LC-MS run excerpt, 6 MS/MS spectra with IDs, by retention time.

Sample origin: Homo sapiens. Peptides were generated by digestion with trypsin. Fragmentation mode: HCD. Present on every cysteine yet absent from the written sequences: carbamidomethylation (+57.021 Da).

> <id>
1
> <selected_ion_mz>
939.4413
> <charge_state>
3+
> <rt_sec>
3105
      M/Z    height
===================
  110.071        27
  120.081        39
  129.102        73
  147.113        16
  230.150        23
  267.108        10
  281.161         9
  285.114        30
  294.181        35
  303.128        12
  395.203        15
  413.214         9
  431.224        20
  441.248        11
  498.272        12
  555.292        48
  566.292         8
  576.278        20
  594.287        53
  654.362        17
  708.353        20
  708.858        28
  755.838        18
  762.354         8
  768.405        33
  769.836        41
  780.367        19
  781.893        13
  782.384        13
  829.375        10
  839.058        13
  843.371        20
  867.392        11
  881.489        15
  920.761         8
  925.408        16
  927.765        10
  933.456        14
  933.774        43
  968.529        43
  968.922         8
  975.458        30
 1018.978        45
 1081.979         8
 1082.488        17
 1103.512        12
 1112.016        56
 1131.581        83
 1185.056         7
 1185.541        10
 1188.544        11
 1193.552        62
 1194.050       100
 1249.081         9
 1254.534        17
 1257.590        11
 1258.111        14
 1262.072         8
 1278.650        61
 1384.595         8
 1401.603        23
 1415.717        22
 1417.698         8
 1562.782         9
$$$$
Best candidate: GGSTKYWSGNSEFHFYSINVGGFFK
Confidence: secure
PTMs: none
Calculated monoisotopic mass: 2815.3031 Da
Cleavages seen: 18 of 24
Fragment ions: 110.07 imm H; 120.08 imm F; 129.10 y1-H2O; 147.11 y1; 230.15 int(TK); 285.11 b4-H2O; 294.18 y2; 303.13 b4; 413.21 b5-H2O; 431.22 b5; 441.25 y3; 498.27 y4; 555.29 y5; 566.29 y10++; 576.28 b6-H2O; 594.29 b6; 654.36 y6; 708.35 y12++; 708.86 y12++ isotope; 762.35 b7-H2O; 768.41 y7; 769.84 b14++; 780.37 b7; 781.89 y13++; 843.37 b15++; 867.39 b8; 881.49 y8; 933.77 prec-NH3+++; 968.53 y9; 975.46 y17++; 1018.98 y18++; 1081.98 b19++; 1082.49 b19++ isotope; 1103.51 y19-NH3++; 1112.02 y19++; 1131.58 y10; 1188.54 b22++; 1193.55 y20++; 1194.05 y20++ isotope; 1249.08 y21-NH3++; 1254.53 b12; 1257.59 y21++; 1262.07 b23++; 1278.65 y11; 1384.60 b13-NH3; 1401.60 b13; 1415.72 y12; 1562.78 y13

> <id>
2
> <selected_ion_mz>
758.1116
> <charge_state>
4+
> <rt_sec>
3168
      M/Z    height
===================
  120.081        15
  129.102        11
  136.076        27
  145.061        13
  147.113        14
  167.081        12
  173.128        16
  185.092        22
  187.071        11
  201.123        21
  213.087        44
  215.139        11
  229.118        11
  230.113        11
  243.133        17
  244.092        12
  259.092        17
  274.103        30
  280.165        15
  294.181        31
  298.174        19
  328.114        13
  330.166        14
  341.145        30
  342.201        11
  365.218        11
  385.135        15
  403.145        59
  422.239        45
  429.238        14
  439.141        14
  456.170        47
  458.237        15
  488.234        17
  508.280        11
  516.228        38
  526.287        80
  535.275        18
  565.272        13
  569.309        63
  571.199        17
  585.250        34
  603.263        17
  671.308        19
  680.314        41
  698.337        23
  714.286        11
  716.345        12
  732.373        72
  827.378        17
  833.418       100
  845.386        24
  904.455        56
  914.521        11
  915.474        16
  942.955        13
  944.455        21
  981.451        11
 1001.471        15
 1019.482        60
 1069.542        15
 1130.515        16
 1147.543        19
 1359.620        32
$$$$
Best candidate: SGEEISIEVSNPSLLDPDQDATYFGAFK
Confidence: secure
PTMs: none
Calculated monoisotopic mass: 3028.4189 Da
Cleavages seen: 20 of 27
Fragment ions: 120.08 imm F; 129.10 y1-H2O; 136.08 imm Y; 145.06 b2; 147.11 y1; 167.08 int(PS-H2O); 173.13 int(IS-CO); 185.09 int(PS); 187.07 int(GE); 201.12 int(IS); 213.09 int(DP); 215.14 int(EI-CO); 229.12 int(EV); 243.13 int(EI); 244.09 int(DQ); 259.09 int(EE); 274.10 b3; 280.17 int(PSL-H2O); 294.18 y2; 298.17 int(PSL); 328.11 int(DPD); 330.17 int(EIS); 341.15 int(PDQ); 342.20 int(IEV); 365.22 y3; 385.14 b4-H2O; 403.15 b4; 422.24 y4; 456.17 int(DPDQ); 488.23 a5; 516.23 b5; 526.29 int(PSLLD); 565.27 y10-H2O++; 569.31 y5; 585.25 b6-H2O; 603.26 b6; 671.31 y12-H2O++; 680.31 y12++; 698.34 b7-H2O; 716.35 b7; 732.37 y6; 827.38 b8-H2O; 833.42 y7; 845.39 b8; 904.46 y8; 942.96 y17++; 944.46 b9; 1001.47 y9-H2O; 1019.48 y9; 1130.52 y10-NH3; 1147.54 y10; 1359.62 y12

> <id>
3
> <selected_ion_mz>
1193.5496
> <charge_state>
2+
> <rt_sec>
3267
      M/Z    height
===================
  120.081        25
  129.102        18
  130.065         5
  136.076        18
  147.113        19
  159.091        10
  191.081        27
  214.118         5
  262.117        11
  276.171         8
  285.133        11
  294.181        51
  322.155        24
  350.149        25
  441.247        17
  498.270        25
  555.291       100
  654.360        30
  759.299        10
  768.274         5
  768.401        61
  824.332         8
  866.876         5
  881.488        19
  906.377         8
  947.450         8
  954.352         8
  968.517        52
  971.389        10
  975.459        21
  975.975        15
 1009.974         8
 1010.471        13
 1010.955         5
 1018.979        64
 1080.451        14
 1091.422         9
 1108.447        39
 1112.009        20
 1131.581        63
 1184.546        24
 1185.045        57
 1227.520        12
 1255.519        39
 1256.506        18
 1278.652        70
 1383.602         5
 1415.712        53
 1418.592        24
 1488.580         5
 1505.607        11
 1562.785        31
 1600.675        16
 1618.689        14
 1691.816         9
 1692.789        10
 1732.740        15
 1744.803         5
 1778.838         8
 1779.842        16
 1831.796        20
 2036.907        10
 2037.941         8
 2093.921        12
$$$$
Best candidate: YWSGNSEFHFYSINVGGFFK
Confidence: secure
PTMs: none
Calculated monoisotopic mass: 2385.0855 Da
Cleavages seen: 18 of 19
Fragment ions: 120.08 imm F; 129.10 y1-H2O; 136.08 imm Y; 147.11 y1; 159.09 imm W; 214.12 int(NV); 262.12 int(GGF); 276.17 y2-H2O; 285.13 int(FH); 294.18 y2; 322.16 a2; 350.15 b2; 441.25 y3; 498.27 y4; 555.29 y5; 654.36 y6; 768.40 y7; 866.88 b14++; 881.49 y8; 954.35 b8-NH3; 968.52 y9; 971.39 b8; 975.46 y17++; 1009.97 y18-H2O++; 1010.47 y18-NH3++; 1018.98 y18++; 1080.45 a9; 1091.42 b9-NH3; 1108.45 b9; 1112.01 y19++; 1131.58 y10; 1184.55 prec-H2O++; 1185.05 prec-NH3++; 1227.52 a10; 1255.52 b10; 1278.65 y11; 1415.71 y12; 1418.59 b11; 1488.58 b12-NH3; 1505.61 b12; 1562.79 y13; 1600.68 b13-H2O; 1618.69 b13; 1691.82 y14; 1732.74 b14; 1778.84 y15; 1779.84 y15 isotope; 1831.80 b15

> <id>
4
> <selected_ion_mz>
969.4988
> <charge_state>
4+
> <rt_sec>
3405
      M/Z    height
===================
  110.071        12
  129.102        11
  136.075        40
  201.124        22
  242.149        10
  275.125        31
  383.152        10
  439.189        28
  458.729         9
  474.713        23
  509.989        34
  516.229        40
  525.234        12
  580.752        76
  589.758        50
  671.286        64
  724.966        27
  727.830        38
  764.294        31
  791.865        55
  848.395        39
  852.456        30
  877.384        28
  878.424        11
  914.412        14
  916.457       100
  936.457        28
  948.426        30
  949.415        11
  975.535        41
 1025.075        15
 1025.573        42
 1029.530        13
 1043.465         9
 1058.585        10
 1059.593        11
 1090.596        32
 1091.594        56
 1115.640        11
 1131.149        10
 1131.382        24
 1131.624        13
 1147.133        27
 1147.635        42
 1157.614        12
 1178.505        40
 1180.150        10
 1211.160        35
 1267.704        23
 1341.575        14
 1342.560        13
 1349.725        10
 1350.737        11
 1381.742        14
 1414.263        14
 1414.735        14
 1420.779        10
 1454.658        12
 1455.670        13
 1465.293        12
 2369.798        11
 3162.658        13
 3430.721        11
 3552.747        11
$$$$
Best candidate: HHETSGDLATEYLQLMVYVTKTSIKIPSSHTLM[Oxidation]K
Confidence: probable
PTMs: oxidation on M33
Calculated monoisotopic mass: 3873.9645 Da
Cleavages seen: 15 of 33
Fragment ions: 110.07 imm H; 129.10 y1-H2O; 136.08 imm Y; 201.12 int(VT); 242.15 int(LQ); 275.13 b2; 439.19 b8++; 458.73 y8++; 474.71 b9++; 516.23 b10-H2O++; 525.23 b10++; 580.75 b11-H2O++; 589.76 b11++; 671.29 b12++; 727.83 b13++; 764.29 b7; 791.87 b14++; 848.40 b15++; 852.46 y8-CH4SO; 877.38 b8; 916.46 y8; 948.43 b9; 975.54 y17++; 1025.08 y18++; 1029.53 y9; 1090.60 y19++; 1147.13 y20++; 1147.64 y20++ isotope; 1157.61 y10; 1178.51 b11; 1211.16 y21++; 1267.70 y22++; 1341.58 b12; 1414.74 b25-H2O++; 1454.66 b13; 1455.67 b13 isotope

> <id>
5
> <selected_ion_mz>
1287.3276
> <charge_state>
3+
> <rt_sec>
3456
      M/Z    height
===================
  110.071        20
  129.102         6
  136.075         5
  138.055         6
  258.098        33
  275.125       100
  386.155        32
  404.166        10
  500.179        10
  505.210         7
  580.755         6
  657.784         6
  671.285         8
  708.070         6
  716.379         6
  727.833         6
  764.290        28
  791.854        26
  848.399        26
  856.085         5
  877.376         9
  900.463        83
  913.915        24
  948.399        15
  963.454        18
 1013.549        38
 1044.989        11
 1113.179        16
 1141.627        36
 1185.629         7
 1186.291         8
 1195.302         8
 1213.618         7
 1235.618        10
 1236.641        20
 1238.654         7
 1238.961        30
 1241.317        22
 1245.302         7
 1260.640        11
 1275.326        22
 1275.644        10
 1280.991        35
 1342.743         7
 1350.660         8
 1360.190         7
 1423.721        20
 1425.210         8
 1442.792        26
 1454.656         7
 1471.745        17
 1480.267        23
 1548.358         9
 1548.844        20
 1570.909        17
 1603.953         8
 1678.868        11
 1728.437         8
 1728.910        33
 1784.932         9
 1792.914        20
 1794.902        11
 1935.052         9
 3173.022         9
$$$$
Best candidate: HHETSGDLATEYLQLMVYVTKTSIKIPSSHTLMK isolated at M+1
Confidence: probable
PTMs: none
Calculated monoisotopic mass: 3857.9696 Da
Cleavages seen: 19 of 33
Fragment ions: 110.07 imm H; 129.10 y1-H2O; 136.08 imm Y; 275.13 b2; 386.16 b3-H2O; 404.17 b3; 505.21 b4; 580.76 b11-H2O++; 671.29 b12++; 716.38 y6; 727.83 b13++; 764.29 b7; 791.85 b14++; 848.40 b15++; 877.38 b8; 900.46 y8; 913.92 b16++; 948.40 b9; 963.45 b17++; 1013.55 y9; 1044.99 b18++; 1141.63 y10; 1280.99 prec-H2O+++; 1350.66 b24-H2O++; 1423.72 b25++; 1442.79 y13; 1454.66 b13; 1471.75 b26-NH3++; 1480.27 b26++; 1548.36 y27++; 1570.91 y14; 1728.44 y31++; 1792.91 y32++

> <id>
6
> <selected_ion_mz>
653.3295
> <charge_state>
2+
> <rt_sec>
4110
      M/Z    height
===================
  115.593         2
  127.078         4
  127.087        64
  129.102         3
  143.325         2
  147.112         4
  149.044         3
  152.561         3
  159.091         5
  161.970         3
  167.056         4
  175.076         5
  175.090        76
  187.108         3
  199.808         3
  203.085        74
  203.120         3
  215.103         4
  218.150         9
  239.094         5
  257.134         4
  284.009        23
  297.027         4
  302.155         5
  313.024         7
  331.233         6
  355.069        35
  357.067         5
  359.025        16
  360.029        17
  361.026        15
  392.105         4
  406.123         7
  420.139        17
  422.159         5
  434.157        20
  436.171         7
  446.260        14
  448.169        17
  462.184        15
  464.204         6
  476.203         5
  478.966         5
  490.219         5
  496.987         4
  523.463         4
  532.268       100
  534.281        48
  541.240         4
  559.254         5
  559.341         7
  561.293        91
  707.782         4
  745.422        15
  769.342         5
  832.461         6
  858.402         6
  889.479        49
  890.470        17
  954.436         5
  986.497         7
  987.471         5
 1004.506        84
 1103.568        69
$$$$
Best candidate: AMVDGSWLDLAK
Confidence: secure
PTMs: none
Calculated monoisotopic mass: 1304.6435 Da
Cleavages seen: 10 of 11
Fragment ions: 129.10 y1-H2O; 147.11 y1; 159.09 imm W; 175.09 a2; 187.11 int(VD-CO); 203.09 b2; 215.10 int(VD); 218.15 y2; 302.16 b3; 331.23 y3; 446.26 y4; 559.34 y5; 745.42 y6; 832.46 y7; 889.48 y8; 986.50 y9-H2O; 987.47 y9-NH3; 1004.51 y9; 1103.57 y10